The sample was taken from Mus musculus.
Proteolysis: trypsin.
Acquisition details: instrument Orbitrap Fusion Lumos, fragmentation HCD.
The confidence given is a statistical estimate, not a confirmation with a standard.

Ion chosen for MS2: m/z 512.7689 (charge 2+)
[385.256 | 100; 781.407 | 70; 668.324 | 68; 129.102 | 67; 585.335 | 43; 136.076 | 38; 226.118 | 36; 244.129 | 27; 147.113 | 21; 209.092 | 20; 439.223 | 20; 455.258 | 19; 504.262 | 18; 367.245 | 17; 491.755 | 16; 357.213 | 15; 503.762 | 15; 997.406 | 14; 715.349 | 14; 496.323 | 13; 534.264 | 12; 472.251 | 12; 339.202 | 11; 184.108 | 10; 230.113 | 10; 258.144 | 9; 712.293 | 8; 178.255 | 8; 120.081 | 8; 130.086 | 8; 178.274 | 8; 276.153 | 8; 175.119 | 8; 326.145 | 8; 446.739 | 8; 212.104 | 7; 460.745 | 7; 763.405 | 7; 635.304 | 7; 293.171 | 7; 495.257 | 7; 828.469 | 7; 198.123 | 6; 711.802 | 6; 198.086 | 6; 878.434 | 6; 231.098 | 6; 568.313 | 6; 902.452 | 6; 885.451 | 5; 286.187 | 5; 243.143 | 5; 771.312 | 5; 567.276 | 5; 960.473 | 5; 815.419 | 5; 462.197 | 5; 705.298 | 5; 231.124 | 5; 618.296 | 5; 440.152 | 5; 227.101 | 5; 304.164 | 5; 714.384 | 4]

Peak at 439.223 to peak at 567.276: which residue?
gap=128.053; residue=glutamine (Q); residue mass=128.059

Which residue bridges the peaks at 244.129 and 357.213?
A gap of 113.084 fits leucine or isoleucine (L/I), residue mass 113.084.

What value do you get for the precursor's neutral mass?
From (m/z − 1.00728) × 2 we get 1023.523 Da.

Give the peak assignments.
y1+: 147.11
y2+: 276.15
y3+: 439.22
y4+: 567.28
y5+: 668.32
y6+: 781.41
y7++: 455.26
b2+: 244.13
b3+: 357.21
b7+: 878.43
y1-H2O+: 129.10
y1-NH3+: 130.09
y2-H2O+: 258.14
y6-H2O+: 763.41
y7-NH3++: 446.74
b2-H2O+: 226.12
b2-NH3+: 227.10
b3-H2O+: 339.20
b5-H2O+: 568.31
precursor-H2O++: 503.76
internal TQ-H2O: 212.10
internal TQ: 230.11
Y immonium: 136.08
precursor-H2O++ 13C: 504.26

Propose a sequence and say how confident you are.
{"DKITQYEK": "99%"}

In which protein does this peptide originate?
Eukaryotic translation initiation factor 3 subunit J-A (Eif3j1, Q3UGC7), residues 168 to 175 (not unique: other genes encoding it, 2).

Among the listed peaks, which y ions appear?
y1, y2, y3, y4, y5, y6 and y7.

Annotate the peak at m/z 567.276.
Peak at m/z 567.276, assigned y4+: the last 4 residues (QYEK), charge 1+.